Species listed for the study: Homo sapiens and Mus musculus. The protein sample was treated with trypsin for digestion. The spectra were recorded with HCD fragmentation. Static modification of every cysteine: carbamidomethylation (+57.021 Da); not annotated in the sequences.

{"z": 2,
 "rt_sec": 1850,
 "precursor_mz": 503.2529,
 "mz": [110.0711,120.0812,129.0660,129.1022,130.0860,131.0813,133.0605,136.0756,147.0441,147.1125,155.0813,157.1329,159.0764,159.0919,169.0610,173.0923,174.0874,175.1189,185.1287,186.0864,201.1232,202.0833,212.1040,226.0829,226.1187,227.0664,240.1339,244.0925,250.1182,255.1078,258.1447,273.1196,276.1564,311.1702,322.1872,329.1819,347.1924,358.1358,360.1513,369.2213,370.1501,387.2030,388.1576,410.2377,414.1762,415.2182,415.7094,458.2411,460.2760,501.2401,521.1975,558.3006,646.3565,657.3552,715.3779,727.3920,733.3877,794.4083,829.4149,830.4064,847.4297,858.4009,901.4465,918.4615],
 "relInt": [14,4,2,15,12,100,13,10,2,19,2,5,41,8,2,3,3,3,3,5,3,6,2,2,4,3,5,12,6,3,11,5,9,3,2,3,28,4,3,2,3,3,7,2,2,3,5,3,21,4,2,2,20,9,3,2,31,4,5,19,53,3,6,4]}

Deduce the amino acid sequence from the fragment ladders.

Charge 2+ and m/z 503.2529 put the neutral mass of the precursor at 1004.491 Da.

y ladder, starting at 19.018 for water plus a proton, read from the C-terminus:
y1 147.1125: +128.0947 = K
y2 276.1564: +129.0439 = E
y3 347.1924: +71.0360 = A
y4 460.2760: +113.0836 = L/I
y5 646.3565: +186.0805 = W
y6 733.3877: +87.0312 = S
y7 847.4297: +114.0420 = N
y8 918.4615: +71.0318 = A
Remainder from the last y ion to MH+: 87.04 = S

Beginning at a proton (1.007), read the b ions from the N-terminus:
b2 159.0764: +158.0691 = possibly A + S, or G + T
b3 273.1196: +114.0432 = N
b4 360.1513: +87.0317 = S

Assigned peptide SANSWLAEK, theoretical mass 1004.493 Da. The steps do not tell L from I, so the letters chosen there are not shown by the ladders.

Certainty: 0.99
Peak assignments:
y1-H2O 129.10
y1-NH3 130.09
a2 131.08
y1 147.11
int(LA-CO) 157.13
b2 159.08
imm. W 159.09
int(NS-CO) 174.09
int(LA) 185.13
int(AN) 186.09
int(NS) 202.08
b3-H2O 255.11
y2-H2O 258.14
b3 273.12
y2 276.16
y3-H2O 329.18
y3 347.19
b4 360.15
int(SWL) 387.20
y7-H2O 2+ 415.22
y7-NH3 2+ 415.71
int(SWLA) 458.24
y4 460.28
y5 646.36
y6-H2O 715.38
y6 733.39
y7-H2O 829.41
y7-NH3 830.41
y7 847.43
y8-NH3 901.45
y8 918.46